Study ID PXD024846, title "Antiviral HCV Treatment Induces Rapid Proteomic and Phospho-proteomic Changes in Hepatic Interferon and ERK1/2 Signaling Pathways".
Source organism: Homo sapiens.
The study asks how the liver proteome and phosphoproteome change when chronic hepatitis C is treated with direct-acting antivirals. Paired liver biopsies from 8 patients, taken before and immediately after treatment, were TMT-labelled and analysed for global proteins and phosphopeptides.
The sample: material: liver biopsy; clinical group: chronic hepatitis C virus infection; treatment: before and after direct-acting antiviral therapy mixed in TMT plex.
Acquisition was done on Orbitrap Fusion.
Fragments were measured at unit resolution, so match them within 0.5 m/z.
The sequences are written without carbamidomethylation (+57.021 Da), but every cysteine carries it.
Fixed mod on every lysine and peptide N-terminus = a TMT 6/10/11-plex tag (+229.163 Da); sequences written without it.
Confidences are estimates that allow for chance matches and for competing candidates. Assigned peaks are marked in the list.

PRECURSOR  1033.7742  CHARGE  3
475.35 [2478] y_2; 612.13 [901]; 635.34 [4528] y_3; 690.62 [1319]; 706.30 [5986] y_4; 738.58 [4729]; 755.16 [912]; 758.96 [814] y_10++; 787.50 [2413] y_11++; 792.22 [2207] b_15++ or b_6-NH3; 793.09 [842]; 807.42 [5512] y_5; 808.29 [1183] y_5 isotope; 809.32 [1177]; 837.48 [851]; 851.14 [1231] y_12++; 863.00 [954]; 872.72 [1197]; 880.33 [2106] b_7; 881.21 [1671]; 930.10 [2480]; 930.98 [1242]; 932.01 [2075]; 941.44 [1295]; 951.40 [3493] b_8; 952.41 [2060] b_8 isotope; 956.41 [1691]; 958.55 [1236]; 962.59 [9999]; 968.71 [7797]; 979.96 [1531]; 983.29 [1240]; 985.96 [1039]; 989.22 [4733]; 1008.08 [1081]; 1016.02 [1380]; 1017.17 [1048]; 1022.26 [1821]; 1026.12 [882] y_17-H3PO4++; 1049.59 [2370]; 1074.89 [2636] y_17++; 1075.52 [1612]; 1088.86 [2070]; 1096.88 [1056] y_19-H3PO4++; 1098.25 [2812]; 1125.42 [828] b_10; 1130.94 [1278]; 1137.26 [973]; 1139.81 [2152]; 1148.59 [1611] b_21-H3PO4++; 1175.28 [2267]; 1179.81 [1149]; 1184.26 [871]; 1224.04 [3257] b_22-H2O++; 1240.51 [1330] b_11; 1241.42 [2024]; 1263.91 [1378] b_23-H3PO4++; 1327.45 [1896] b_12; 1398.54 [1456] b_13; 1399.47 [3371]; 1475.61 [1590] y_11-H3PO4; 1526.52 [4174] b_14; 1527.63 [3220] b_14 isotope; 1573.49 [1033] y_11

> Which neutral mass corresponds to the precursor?
The calculation (m/z − 1.00728) × 3 returns 3098.301 Da.

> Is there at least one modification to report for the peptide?
Yes, it has phosphorylation on S16, oxidation on M18 and phosphorylation on S19.

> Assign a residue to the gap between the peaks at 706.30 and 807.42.
Difference 101.12, in line with threonine (T) (residue mass 101.05).

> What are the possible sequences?
GGSYSQAASSDSAQGS[Phospho]DM[Oxidation]S[Phospho]LTACKV
Probability: 0.90
Other contenders: nothing close

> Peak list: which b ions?
b7, b8, b10, b11, b12, b13 and b14.

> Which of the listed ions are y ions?
y2, y3, y4, y5, y10, y11, y12 and y17.

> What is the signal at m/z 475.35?
The peak at m/z 475.35 is assigned to y_2, which represents the last 2 residues (KV), charge 1+.